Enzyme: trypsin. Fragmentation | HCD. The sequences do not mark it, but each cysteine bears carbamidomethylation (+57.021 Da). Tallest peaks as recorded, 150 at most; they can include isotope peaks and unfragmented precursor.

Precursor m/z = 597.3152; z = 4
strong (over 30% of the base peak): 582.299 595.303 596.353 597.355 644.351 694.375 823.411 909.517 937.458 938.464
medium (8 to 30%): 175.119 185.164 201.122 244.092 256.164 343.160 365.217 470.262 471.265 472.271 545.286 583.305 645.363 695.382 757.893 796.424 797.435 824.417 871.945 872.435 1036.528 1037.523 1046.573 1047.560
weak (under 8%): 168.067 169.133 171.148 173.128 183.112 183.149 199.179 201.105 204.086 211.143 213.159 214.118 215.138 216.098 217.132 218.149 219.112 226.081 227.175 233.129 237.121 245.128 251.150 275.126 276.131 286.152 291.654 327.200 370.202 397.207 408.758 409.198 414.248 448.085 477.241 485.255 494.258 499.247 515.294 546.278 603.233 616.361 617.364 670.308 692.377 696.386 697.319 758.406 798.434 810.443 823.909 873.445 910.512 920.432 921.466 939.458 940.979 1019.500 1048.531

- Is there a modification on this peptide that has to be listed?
  No reportable modification.

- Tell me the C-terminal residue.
  Arginine, R.

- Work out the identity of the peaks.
  - 175.12: y1 +R
- 485.26: y3 +YF
- 582.30: y4 +P
- 291.65: y4++
- 796.42: y6 +TI
- 909.52: y7 +L
- 1046.57: y8 +H
- 692.38: y11++ +SLH
- 757.89: y12++ +M
- 823.41: y13++ +M
- 871.95: y14++ +P
- 921.47: y15++ +V
- 1036.53: y17++ +VM
- 414.25: b3 +KWV
- 545.29: b4 +M
- 644.35: b5 +V
- 872.44: b7 +PM
- 616.36: a5
- 583.31: y4 iso1
- 823.91: y13++ iso1
- 873.45: b7 iso1

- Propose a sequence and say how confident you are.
  KWVMVPMMSLHHLTIPYFR (0.99)

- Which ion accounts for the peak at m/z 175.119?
  m/z 175.119 represents y1, namely the last residue (R), charge 1+.

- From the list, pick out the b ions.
  b3, b4, b5 and b7.

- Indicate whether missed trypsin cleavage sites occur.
  Yes, 1: after K1.

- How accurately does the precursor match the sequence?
  The m/z calculates to 597.3151, so the error is +0.2 ppm.